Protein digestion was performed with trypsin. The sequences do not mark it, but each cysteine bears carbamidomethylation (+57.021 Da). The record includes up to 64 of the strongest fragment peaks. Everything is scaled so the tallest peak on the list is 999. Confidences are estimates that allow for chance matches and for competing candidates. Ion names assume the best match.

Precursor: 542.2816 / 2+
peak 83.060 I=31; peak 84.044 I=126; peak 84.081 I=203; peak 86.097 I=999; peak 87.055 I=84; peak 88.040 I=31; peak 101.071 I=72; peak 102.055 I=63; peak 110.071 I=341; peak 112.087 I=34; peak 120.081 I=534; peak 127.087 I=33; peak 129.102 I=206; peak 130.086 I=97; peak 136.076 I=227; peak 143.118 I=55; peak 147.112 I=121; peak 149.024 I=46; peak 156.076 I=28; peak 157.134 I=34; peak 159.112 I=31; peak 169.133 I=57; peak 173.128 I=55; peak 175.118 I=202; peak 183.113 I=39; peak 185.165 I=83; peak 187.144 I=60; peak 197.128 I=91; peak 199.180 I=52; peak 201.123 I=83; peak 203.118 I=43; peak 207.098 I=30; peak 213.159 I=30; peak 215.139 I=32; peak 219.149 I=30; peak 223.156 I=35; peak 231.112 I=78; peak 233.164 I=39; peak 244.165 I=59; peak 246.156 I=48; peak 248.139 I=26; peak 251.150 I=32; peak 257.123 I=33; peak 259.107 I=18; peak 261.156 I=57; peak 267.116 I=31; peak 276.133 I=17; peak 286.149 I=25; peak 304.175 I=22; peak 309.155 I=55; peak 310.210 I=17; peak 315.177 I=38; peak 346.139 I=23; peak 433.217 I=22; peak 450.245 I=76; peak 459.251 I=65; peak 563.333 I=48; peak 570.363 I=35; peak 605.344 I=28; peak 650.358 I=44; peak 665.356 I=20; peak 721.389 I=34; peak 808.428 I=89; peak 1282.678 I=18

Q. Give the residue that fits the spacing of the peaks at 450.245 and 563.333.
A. They sit 113.088 apart, and that matches leucine or isoleucine (L/I) (residue mass 113.084).

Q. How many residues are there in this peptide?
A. 9 residues long.

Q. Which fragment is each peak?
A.
84.044 → immonium Q-NH3
86.097 → immonium L/I
101.071 → a1
112.087 → immonium R-NH3
120.081 → immonium F
173.128 → internal SI-CO
175.118 → y1
183.113 → internal SI-H2O
201.123 → internal SI
233.164 → internal IF-CO
248.139 → a2
259.107 → b2-NH3
261.156 → internal IF
276.133 → b2
286.149 → y2-NH3
346.139 → b3-NH3
433.217 → y3-NH3
450.245 → y3
563.333 → y4
650.358 → y5
808.428 → y7

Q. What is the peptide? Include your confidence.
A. QFSASIFQR
Chance of being right: 99%
Runners-up: n/a

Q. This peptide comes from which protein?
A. Voltage-dependent anion-selective channel protein 1 (G4VN15), residues 188 to 196.

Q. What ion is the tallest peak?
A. You are looking at immonium L/I at m/z 86.097, which corresponds to the immonium ion of leucine or isoleucine.

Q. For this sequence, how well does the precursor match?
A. Calc. m/z 542.2827, error -2.1 ppm.

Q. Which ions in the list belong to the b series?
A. b2.